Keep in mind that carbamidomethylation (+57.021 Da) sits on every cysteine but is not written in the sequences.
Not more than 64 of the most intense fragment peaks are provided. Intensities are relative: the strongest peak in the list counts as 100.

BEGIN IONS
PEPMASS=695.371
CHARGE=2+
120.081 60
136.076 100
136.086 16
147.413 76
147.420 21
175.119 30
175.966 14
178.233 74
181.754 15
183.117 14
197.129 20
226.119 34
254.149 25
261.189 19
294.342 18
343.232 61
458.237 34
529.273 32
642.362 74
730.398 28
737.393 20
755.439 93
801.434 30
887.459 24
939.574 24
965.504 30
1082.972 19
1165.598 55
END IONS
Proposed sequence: DSTFALILAPADR [99%]
Mods: none; Formula: C62H100N16O20; Share of listed intensity explained: 33%; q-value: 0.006; Residues whose order the peaks leave open: D1-F4, A5-L6, P10-D12
Ion assignments:
755.439 y7
642.362 y6
120.081 imm F
458.237 y4
529.273 y5
175.119 y1
939.574 y9

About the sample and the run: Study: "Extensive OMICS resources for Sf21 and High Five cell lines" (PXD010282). The study's record names Spodoptera frugiperda and Trichoplusia ni. Experimental condition: strain: High Five; material: cells; extract: tryptic peptides, high pH reversed-phase prefractionated; method: MaxQuant Andromeda peak list, HCD FTMS. The proteins had been digested by trypsin. The peak lists were processed by MaxQuant, which moves fragments of known charge to their 1+ m/z.